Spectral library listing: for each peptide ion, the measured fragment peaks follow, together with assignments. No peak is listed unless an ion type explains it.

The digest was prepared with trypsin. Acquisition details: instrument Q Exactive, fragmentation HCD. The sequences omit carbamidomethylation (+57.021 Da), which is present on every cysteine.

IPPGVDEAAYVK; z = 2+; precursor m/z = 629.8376
129.102 7 y1-H2O
130.086 3 y1-NH3
136.076 8 imm Y
147.113 6 y1
155.081 2 internal PG
183.149 22 a2
211.144 17 b2
246.181 3 y2
351.203 1 internal PPGV
369.176 2 internal PGVD
466.231 1 internal PPGVD
524.769 15 y10++
551.317 2 y5
573.295 100 y11++
680.359 2 y6
795.384 3 y7
951.473 4 y9
1048.530 42 y10
Confidence: secure, 99%

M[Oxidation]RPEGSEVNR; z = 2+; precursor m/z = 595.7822
112.087 2 imm R-NH3
158.093 2 y1-NH3
175.119 10 y1
240.143 2 b2-CH4SO
272.133 1 y2-NH3
287.116 1 b2-NH3
304.143 3 b2
387.169 1 y7-NH3++
388.230 3 y3
444.216 3 y8++
530.239 1 b4
563.783 100 precursor-CH4SO++
586.295 1 y5-H2O
586.779 4 precursor-H2O++
661.324 2 y6
739.335 1 b7-CH4SO
803.331 1 b7
887.422 7 y8
Confidence: secure, 99%

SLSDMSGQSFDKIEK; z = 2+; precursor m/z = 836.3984
129.102 26 y1-H2O
130.086 16 y1-NH3
147.113 30 y1
173.128 100 a2
201.123 59 b2
203.067 6 internal SD
258.145 24 y2-H2O
270.145 6 b3-H2O
276.155 35 y2
288.155 15 b3
334.106 7 internal SDM
385.171 18 b4-H2O
389.239 21 y3
403.181 42 b4
421.139 9 internal SDMS
517.334 36 y4
534.222 10 b5
569.790 12 y10++
603.239 6 b6-H2O
621.255 8 b6
632.360 14 y5
635.311 29 y11++
692.824 22 y12++
727.335 10 y13-H2O++
727.831 12 y13-NH3++
736.340 84 y13++
779.432 13 y6
792.879 8 y14++
827.393 26 precursor-H2O++
827.892 31 precursor-NH3++
866.463 39 y7
977.495 7 y8-NH3
1051.541 54 y9
1121.555 6 y10-NH3
1138.573 73 y10
1155.466 7 b11
1269.613 24 y11
1384.640 14 y12
1385.655 15 y12 M+1
1396.636 18 b13
1471.674 38 y13
1525.680 17 b14
Confidence: secure, 99%

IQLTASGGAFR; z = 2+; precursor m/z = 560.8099
84.045 4 imm Q-NH3
86.097 100 imm L/I
101.071 3 imm Q
120.081 30 imm F
159.076 3 internal AS
175.119 10 y1
214.154 4 a2
215.139 5 internal LT
216.099 6 internal ASG
225.123 8 b2-NH3
242.150 39 b2
355.234 3 b3
495.262 6 y10-H2O++
507.269 6 y5
594.300 11 y6
665.334 13 y7
766.382 24 y8
879.466 47 y9
990.492 3 y10-NH3
Confidence: secure, 99%

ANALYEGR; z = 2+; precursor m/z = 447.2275
84.045 5 imm E-H2O
86.097 45 imm L/I
87.056 2 imm N
102.055 4 imm E
136.076 10 imm Y
157.134 8 internal AL-CO
158.092 15 a2
169.061 23 b2-NH3
175.119 12 y1
185.128 2 internal AL
186.087 81 b2
215.114 4 y2-NH3
232.140 33 y2
240.098 9 b3-NH3
257.124 46 b3
299.171 4 internal NAL
343.171 2 y3-H2O
353.181 2 b4-NH3
361.182 17 y3
370.210 2 b4
507.217 2 y4-NH3
524.246 100 y4
637.328 39 y5
708.367 40 y6
Confidence: secure, 99%

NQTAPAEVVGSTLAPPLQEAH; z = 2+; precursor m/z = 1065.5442
242.149 15 internal LQ
243.109 16 b2
298.139 4 internal PAE
326.145 13 b3-H2O
344.156 5 b3
397.177 18 b4-H2O
415.193 5 b4
496.278 5 internal PAEVV
565.299 4 internal PPLQE
636.336 4 internal PPLQEA
694.347 4 y6
791.403 100 y7
794.372 4 b8-NH3
811.394 5 b8
862.440 18 y8
910.463 4 b9
944.501 4 y19++
975.529 5 y9
1076.575 5 y10
1163.602 4 y11
1220.624 16 y12
1319.695 13 y13
1321.668 4 b14-H2O
1322.664 5 b14-NH3
1339.678 6 b14
1418.765 6 y14
1715.894 26 y17
Confidence: secure, 99%